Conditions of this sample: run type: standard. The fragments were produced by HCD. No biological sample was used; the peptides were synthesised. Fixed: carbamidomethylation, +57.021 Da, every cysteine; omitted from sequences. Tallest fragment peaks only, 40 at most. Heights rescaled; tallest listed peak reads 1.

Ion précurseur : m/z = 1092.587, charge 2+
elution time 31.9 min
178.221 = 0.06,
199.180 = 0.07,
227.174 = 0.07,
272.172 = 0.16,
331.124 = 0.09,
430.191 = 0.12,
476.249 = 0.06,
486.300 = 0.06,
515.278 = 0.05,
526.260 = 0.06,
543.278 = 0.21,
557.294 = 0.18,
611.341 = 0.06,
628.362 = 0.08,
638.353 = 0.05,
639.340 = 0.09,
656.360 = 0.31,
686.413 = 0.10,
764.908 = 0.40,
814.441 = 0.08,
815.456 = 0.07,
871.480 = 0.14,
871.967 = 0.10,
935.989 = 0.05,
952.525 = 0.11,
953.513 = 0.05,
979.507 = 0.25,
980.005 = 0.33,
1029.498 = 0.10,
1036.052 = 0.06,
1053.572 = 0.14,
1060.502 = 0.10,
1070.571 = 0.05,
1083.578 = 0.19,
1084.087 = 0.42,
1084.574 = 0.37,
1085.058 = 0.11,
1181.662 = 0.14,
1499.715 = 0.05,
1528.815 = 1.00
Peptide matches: {"IISENVPSYKTHESLTLPR": "secure"}
Modified residues: none
Elemental formula: C97H158N26O31
Calculated mass: 2183.1586 Da
Intensity explained: 78%
Measured neutral mass: 2183.159 Da
Stretches of unproven order: P7-Y9, S14-L15, T16-L17, P18-R19
Annotated peaks: 1528.815 -> y13; 1084.087 -> parent-NH3++; 764.908 -> y13++; 980.005 -> y17++ isotope; 656.360 -> b6; 979.507 -> y17++; 1083.578 -> parent-H2O++; 557.294 -> b5; 272.172 -> y2; 1053.572 -> y9; 1181.662 -> y10; 871.480 -> y15++; 430.191 -> internal SENV; 952.525 -> y8; 686.413 -> y6; 331.124 -> internal SEN; 639.340 -> b6-NH3; 628.362 -> a6; 814.441 -> y14++; 815.456 -> y7; 227.174 -> b2; 199.180 -> a2; 1036.052 -> y18++; 476.249 -> internal PSYK; 486.300 -> y4; 935.989 -> y16++; 638.353 -> b6-H2O